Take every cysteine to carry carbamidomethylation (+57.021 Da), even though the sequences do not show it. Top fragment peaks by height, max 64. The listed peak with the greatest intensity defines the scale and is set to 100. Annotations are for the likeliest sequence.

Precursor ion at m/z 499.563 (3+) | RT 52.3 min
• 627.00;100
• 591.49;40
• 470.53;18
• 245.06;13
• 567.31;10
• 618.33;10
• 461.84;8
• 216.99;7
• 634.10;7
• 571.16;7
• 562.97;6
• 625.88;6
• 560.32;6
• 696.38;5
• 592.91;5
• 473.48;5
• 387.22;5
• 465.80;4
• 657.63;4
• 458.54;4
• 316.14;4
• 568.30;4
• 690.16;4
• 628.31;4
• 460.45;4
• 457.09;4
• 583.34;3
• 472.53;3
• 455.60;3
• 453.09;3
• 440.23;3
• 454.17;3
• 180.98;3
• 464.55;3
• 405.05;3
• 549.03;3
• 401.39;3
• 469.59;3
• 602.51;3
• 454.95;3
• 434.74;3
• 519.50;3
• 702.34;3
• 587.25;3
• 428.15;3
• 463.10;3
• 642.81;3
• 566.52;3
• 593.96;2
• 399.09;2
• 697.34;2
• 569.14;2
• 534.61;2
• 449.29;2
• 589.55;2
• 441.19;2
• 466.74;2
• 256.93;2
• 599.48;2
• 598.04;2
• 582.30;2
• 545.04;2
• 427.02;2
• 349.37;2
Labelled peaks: 567.31 y5, 696.38 y6 +E, 591.49 y11++, 627.00 y12++ +A, 245.06 b2 +DE, 316.14 b3 +A, 702.34 b7, 568.30 y5 iso1, 697.34 y6 iso1
Top hit: DEAGSKNVESMMAK
Estimated probability: 99%
Modified residues: none
Calculated mass: 1495.6647 Da
Explained intensity: 46%
Bond coverage: 5 of 13
Protein: Phosphoglycerate kinase (pgk1, O60101)
Termini: one end was not made by the enzyme
Residues whose order the peaks leave open: D1-E2, G4-N7, S10-K14

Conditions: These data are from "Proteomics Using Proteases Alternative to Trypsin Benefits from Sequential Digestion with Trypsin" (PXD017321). Derived from Schizosaccharomyces pombe OY26. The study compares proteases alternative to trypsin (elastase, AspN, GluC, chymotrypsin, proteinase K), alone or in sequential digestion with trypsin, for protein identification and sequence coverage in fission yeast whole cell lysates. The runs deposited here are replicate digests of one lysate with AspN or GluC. Conditions of this sample: strain: oy26; material: whole cell lysate; extract: in-gel digest with AspN. The peptides come from proteins digested with Asp-N. The instrument was LTQ Orbitrap Elite, and the fragmentation method was CID. Fragment tolerance: 0.5 m/z.